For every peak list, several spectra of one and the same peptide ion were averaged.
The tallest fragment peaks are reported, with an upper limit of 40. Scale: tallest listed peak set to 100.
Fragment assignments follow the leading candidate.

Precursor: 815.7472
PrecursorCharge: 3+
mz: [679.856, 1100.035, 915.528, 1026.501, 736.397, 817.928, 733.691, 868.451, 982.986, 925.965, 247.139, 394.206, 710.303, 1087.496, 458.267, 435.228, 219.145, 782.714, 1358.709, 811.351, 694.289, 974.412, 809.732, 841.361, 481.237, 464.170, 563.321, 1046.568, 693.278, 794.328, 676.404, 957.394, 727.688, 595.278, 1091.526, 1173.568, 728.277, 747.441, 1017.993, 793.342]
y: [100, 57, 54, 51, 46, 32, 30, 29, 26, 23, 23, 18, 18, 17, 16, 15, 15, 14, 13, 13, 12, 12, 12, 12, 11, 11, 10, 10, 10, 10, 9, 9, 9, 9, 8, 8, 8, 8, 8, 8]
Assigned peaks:
m/z 435.228: y_3 +PYR
m/z 563.321: y_4 +K
m/z 676.404: y_5 +L
m/z 747.441: y_6 +A
m/z 915.528: y_8 +PA
m/z 458.267: y_8^2
m/z 1046.568: y_9 +M
m/z 1358.709: y_12 +PSQ
m/z 679.856: y_12^2
m/z 736.397: y_13^2 +L
m/z 817.928: y_14^2 +Y
m/z 868.451: y_15^2 +T
m/z 925.965: y_16^2 +D
m/z 982.986: y_17^2 +N
m/z 1026.501: y_18^2 +S
m/z 1100.035: y_19^2 +F
m/z 733.691: y_19^3
m/z 1173.568: y_20^2 +F
m/z 782.714: y_20^3
m/z 247.139: b_2 +VF
m/z 394.206: b_3 +F
m/z 481.237: b_4 +S
m/z 595.278: b_5 +N
m/z 710.303: b_6 +D
m/z 811.351: b_7 +T
m/z 974.412: b_8 +Y
m/z 1087.496: b_9 +L
m/z 1017.993: y_18-NH3^2
m/z 1091.526: y_19-NH3^2
m/z 693.278: b_6-NH3
m/z 793.342: b_7-H2O
m/z 794.328: b_7-NH3
m/z 957.394: b_8-NH3
m/z 219.145: a_2
m/z 809.732: precursor-H2O^3
m/z 464.170: internal FSND
Peptide call: VFFSNDTYLPSQMPAALKPYR (0.99)
Mods: none
Share of listed intensity explained: 95%
Residues whose order the peaks leave open: P10-Q12, P14-A15, P19-R21

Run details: Biological source: Zea mays. Dissociation method: CID.